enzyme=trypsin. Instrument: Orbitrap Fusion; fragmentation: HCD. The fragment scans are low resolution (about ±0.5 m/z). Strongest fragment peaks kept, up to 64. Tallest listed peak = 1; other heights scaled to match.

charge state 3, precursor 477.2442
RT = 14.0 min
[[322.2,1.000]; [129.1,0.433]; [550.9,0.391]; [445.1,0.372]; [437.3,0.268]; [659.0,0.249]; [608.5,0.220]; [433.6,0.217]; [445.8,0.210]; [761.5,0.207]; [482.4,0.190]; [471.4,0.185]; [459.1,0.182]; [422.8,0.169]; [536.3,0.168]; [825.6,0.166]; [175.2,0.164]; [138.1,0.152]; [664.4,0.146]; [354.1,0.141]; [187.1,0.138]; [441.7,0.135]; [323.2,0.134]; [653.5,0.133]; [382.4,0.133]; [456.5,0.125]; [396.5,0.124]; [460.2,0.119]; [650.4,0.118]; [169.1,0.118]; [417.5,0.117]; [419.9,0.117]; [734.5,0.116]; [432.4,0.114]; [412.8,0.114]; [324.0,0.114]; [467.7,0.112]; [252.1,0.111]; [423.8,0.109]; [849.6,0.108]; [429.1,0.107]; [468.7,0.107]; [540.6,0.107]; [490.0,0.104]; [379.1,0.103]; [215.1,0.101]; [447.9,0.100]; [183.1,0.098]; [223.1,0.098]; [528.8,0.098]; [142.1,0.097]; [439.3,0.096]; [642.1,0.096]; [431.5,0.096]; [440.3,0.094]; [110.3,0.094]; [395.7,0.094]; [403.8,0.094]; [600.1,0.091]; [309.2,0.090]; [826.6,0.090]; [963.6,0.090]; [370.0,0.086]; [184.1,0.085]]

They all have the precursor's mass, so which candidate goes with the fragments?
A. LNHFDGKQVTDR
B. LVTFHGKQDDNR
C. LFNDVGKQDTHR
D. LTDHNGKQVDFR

D, i.e. LTDHNGKQVDFR. Matching b and y ions: 5 for A, 5 for B, 5 for C and 14 for D.

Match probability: 99%
Assignments:
y1 175.2
y2 322.2
y3 437.3
y4 536.3
y5 664.4
y8 963.6
y8^2 482.4
y9^2 550.9
y10^2 608.5
y11^2 659.0
b2 215.1
b8^2 447.9
p-H2O^3 471.4
imm H 110.3